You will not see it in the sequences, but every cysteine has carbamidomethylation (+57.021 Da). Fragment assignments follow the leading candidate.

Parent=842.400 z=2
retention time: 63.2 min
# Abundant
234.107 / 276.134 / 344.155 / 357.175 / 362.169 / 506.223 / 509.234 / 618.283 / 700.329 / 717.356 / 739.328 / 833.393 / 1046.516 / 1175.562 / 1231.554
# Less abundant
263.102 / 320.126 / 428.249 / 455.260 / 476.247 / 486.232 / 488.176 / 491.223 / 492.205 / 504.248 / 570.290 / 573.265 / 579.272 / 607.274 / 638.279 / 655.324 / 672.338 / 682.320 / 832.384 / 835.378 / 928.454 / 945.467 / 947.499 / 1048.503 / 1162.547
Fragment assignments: 234.107 = y2, 362.169 = y3, 509.234 = y4, 638.279 = y5, 739.328 = y6, 263.102 = b2, 320.126 = b3, 504.248 = b5, 618.283 = b6, 717.356 = b7, 832.384 = b8, 945.467 = b9, 1046.516 = b10, 1175.562 = b11, 344.155 = y3-H2O, 491.223 = y4-H2O, 492.205 = y4-NH3, 835.378 = y7-NH3, 1048.503 = y9-H2O, 1162.547 = y10-H2O, 486.232 = b5-H2O, 700.329 = b7-NH3, 928.454 = b9-NH3, 476.247 = a5, 833.393 = precursor-H2O++, 276.134 = internal FQ, 357.175 = internal DGAL, 506.223 = internal TEFQ
Peptide matches:
* FDGALNVDLTEFQTN: 99%
Modified residues: none | Elemental formula: C74H110N18O27 | Calculated monoisotopic mass: 1682.7788 Da | Residues whose order the peaks leave open: F1-D2, A4-L5, T14-N15

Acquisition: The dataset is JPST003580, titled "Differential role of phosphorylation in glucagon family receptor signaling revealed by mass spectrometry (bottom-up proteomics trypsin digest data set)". The biological material was derived from Homo sapiens. The study asks which C-terminal tail residues of glucagon-family class B1 GPCRs (GCGR, GIPR, GLP-1R) become phosphorylated after agonist stimulation. In this bottom-up dataset, HEK293-derived cells transiently expressing FLAG-tagged GCGR or GIPR were stimulated for 10 min with 1 µM native peptide agonist or DMSO vehicle. In a further GCGR experiment, cells were treated with a biotinylated agonist or antagonist and the receptor was enriched on streptavidin. Receptors were immunoprecipitated or enriched and digested with trypsin for phosphopeptide quantification. Sample details: strain: FreeStyle 293-F; material: cells; treatment: biotinylated GCGR agonist; dose: 1 µM; time: 10 min. The peptides come from proteins digested with trypsin.